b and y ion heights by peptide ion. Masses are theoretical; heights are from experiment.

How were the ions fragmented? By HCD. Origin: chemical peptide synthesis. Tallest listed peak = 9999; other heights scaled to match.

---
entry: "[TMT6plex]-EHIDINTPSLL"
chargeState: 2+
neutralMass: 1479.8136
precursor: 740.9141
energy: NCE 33
mz: [1236.642,1052.557,951.510,837.467,724.383,675.367,644.361,618.825,609.356,575.309,530.318,526.782,496.272,476.258,429.271,419.237,359.213,332.218,245.186,132.102]
y: [300,4199,5200,3798,6298,200,200,2199,2900,1100,1200,9301,3300,9999,8500,3300,700,700,2600,200]
assignment: ["b9","b7","b6","b5","b4","b10^2+","y6","b9^2+","b3","b8^2+","y5","b7^2+","b2","b6^2+","y4","b5^2+","b1","y3","y2","y1"]

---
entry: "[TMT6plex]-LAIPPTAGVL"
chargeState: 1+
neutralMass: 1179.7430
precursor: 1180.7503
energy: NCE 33
mz: [1049.656,950.587,893.566,822.529,767.466,654.382,624.428,557.329,527.375,414.291,343.254]
y: [300,200,300,200,300,9999,400,600,9799,8197,1400]
assignment: ["b9","b8","b7","b6","y8","y7","b4","y6","b3","b2","b1"]

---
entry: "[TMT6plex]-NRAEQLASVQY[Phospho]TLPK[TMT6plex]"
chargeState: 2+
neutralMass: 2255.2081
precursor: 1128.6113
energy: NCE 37
mz: [1783.894,1756.908,1326.733,1198.674,1099.606,1012.574,941.537,828.453,785.385,700.394,687.460,663.870,586.413,500.314,473.328,376.276]
y: [400,400,500,500,400,500,300,300,600,1100,700,600,1000,600,9999,1899]
assignment: ["b13","y13","b10","b9","b8","b7","b6","b5","b11^2+","b4","y4","b10^2+","y3","b2","y2","y1"]

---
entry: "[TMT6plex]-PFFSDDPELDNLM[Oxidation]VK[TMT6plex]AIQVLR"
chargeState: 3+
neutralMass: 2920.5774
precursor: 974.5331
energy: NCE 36
mz: [1529.940,1506.695,1392.652,1277.625,1164.541,1155.777,1147.593,1056.709,1050.090,1035.499,992.577,938.446,823.419,765.474,708.392,699.451,651.910,628.414,621.360,578.392,528.858,515.330,474.291,387.271,288.203,175.119]
y: [200,200,1300,400,1600,500,200,1000,300,200,2099,9999,2400,1100,500,1100,100,400,1100,400,500,700,1400,300,400,2400]
assignment: ["y11","b11","b10","b9","b8","y8","b16^2+","y7","y16^2+","b7","y15^2+","b6","b5","y11^2+","b4","y6","y9^2+","y5","b3","y8^2+","y7^2+","y4","b2","y3","y2","y1"]

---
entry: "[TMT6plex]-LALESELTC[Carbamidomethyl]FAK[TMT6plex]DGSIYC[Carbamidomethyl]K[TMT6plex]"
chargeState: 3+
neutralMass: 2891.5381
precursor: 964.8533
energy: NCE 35
mz: [1499.829,1464.761,1428.792,1393.724,1275.653,1246.655,1240.134,1183.592,1179.127,1119.071,1097.595,1086.624,1075.555,1071.534,1041.053,1011.034,997.537,985.577,969.026,956.507,954.492,911.513,903.968,899.486,872.493,823.952,812.454,750.418,743.450,714.900,699.370,656.418,536.306,527.375,414.291,376.276,343.254]
y: [800,600,1200,400,2099,1100,800,1500,700,2500,1000,1999,700,4099,1600,1300,800,2500,4699,9999,1999,2500,1500,1500,5400,1000,1500,1800,1999,1400,4699,5400,3601,4099,7900,6498,8197]
assignment: ["y9","b11","y8","b10","y18^2+","b9","y17^2+","y16^2+","b17^2+","y15^2+","b16^2+","b8","y14^2+","y7","b15^2+","y13^2+","b14^2+","b7","b13^2+","y6","y12^2+","b12^2+","y11^2+","y5","b6","y10^2+","y4","y9^2+","b5","y8^2+","y3","b4","y2","b3","b2","y1","b1"]

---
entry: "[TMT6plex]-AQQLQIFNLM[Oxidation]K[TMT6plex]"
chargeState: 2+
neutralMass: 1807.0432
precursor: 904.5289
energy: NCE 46
mz: [1172.662,1058.620,911.551,798.467,670.409,557.324,523.311,429.266,376.276,301.207]
y: [400,800,1400,7201,5600,9999,200,8100,3000,7299]
assignment: ["b8","b7","b6","b5","b4","b3","y2","b2","y1","b1"]

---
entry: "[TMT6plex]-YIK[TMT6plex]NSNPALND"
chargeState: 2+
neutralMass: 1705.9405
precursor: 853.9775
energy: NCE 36
mz: [1346.783,1314.721,1275.746,1201.637,1178.693,1064.651,977.618,863.576,787.459,730.437,673.895,638.377,589.850,532.829,529.262,506.318,393.234,361.172,248.088]
y: [400,200,100,200,2600,500,600,500,1300,1800,7797,3100,9999,1200,800,600,1000,200,400]
assignment: ["b8","y10","b7","y9","b6","b5","b4","b3","b10^2+","b9^2+","b8^2+","b7^2+","b6^2+","b5^2+","y5","b2","b1","y3","y2"]

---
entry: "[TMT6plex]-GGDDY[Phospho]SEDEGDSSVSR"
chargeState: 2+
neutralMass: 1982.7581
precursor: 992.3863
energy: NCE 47
mz: [1148.398,1033.371,951.401,904.329,836.374,817.297,707.332,574.267,535.283,459.240,448.251,344.213,287.192,262.151,175.119]
y: [1500,700,600,800,2900,1999,1800,8700,9999,5698,1000,1400,2600,2400,6699]
assignment: ["b8","b7","y9","b6","y8","b5","y7","b4","y5","b3","y4","b2","b1","y2","y1"]

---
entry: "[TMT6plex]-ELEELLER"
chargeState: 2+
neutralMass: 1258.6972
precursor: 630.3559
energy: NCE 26
mz: [1085.593,956.550,901.499,843.466,788.415,730.382,659.372,601.339,530.330,472.297,359.213,304.162,175.119]
y: [9198,4799,3300,5497,1000,6401,3601,3401,4599,1200,2500,500,9999]
assignment: ["b7","b6","y7","b5","y6","b4","y5","b3","y4","b2","b1","y2","y1"]